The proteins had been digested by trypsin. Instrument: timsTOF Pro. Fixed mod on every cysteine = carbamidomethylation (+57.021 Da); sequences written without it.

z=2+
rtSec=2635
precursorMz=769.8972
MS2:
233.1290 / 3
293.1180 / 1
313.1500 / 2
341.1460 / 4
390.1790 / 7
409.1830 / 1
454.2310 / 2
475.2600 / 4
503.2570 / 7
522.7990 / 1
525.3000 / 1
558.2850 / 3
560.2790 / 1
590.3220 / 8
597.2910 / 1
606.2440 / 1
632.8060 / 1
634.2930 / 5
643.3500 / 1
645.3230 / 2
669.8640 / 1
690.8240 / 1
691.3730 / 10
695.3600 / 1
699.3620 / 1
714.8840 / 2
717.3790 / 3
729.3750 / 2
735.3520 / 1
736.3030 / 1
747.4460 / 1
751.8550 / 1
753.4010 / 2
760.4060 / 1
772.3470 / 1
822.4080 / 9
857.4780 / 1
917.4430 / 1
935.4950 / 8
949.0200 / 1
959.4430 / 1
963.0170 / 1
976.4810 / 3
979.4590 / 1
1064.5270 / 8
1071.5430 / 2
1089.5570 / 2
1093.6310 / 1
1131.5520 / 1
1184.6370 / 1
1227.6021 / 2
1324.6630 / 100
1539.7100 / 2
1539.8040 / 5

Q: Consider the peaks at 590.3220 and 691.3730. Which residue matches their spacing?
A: Delta = 101.0510; match: threonine (T) (residue mass 101.0477).

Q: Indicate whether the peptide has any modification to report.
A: No modification to report.

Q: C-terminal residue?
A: Arginine, i.e. R.

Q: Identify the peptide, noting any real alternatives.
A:
1. TIPYEIMTSISQR (high)

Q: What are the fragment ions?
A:
- 590.3220: y5
- 691.3730: y6
- 822.4080: y7
- 935.4950: y8
- 1064.5270: y9
- 1227.6021: y10
- 1324.6630: y11
- 475.2600: b4
- 717.3790: b6
- 699.3620: b6-H2O
- 634.2930: internal-PYEIM